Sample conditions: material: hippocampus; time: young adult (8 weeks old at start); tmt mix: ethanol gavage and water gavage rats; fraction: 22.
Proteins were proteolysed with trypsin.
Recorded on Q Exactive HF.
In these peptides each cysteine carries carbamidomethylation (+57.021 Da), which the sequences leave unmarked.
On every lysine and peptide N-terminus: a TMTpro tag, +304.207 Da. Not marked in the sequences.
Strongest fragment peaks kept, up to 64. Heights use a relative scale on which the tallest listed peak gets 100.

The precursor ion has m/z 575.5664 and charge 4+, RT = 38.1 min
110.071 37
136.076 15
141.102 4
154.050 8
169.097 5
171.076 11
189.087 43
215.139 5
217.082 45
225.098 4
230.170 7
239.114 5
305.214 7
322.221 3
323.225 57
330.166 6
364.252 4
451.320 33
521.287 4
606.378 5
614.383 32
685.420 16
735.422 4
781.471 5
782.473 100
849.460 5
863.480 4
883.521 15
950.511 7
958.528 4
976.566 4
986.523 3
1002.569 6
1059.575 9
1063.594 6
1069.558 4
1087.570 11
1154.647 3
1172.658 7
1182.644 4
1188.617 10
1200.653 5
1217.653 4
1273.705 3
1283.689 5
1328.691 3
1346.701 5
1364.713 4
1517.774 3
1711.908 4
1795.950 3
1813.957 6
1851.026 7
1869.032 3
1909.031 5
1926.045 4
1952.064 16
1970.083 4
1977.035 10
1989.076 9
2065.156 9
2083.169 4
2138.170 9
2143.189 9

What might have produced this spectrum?
1. SELTSIEQSHTPAYK | 99%

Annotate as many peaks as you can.
110.071  imm H
136.076  imm Y
141.102  int. PA-28
169.097  int. PA
171.076  int. TS-18
189.087  int. TS
215.139  int. LT
225.098  int. SH
239.114  int. HT
305.214  cleaved tag
330.166  int. SIE
364.252  a1
451.320  y1
521.287  b2
606.378  a3
614.383  y2
685.420  y3
735.422  b4
782.473  y4
883.521  y5
1002.569  y6-18
1217.653  y8-18
1346.701  y9-18
1364.713  y9
1517.774  b11